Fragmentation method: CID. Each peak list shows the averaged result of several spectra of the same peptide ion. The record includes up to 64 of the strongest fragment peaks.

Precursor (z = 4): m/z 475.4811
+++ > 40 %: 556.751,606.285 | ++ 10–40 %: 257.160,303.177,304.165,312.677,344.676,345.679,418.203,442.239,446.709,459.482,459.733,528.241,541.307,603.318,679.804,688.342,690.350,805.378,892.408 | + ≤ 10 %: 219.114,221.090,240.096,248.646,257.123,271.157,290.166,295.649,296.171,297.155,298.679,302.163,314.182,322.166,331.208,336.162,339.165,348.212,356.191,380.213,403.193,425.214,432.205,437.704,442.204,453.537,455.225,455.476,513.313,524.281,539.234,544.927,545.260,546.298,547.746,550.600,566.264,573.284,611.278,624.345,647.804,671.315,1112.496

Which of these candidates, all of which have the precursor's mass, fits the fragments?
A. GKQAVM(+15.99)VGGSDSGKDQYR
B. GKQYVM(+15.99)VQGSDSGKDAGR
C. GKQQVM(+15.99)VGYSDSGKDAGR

C, i.e. GKQQVM(+15.99)VGYSDSGKDAGR. The number of matched b and y ions is 4 for A, 13 for B and 23 for C.

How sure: 0.99
Ion assignments: [(221.090, "GY internal"), (257.123, "QQ internal"), (257.160, "KQ internal"), (271.157, "b5 2+"), (296.171, "b3-H2O"), (297.155, "b3-NH3"), (302.163, "y6 2+"), (303.177, "y3"), (314.182, "b3"), (336.162, "b6-NH3 2+"), (344.676, "b6 2+"), (345.679, "y7 2+"), (356.191, "QQV internal"), (403.193, "y8 2+"), (418.203, "y4"), (425.214, "b4-NH3"), (437.704, "y9-H2O 2+"), (442.239, "b4"), (446.709, "y9 2+"), (453.537, "y13 3+"), (459.482, "p-CH4SO 4+"), (459.733, "p-CH4SO 4+ iso1"), (513.313, "a5"), (524.281, "b5-NH3"), (528.241, "y10 2+"), (541.307, "b5"), (546.298, "y5"), (547.746, "y11-H2O 2+"), (556.751, "y11 2+"), (603.318, "y6"), (606.285, "y12 2+"), (624.345, "b6-CH4SO"), (647.804, "y13-CH4SO 2+"), (671.315, "b6-NH3"), (679.804, "y13 2+"), (688.342, "b6"), (690.350, "y7"), (805.378, "y8"), (892.408, "y9"), (1112.496, "y11")]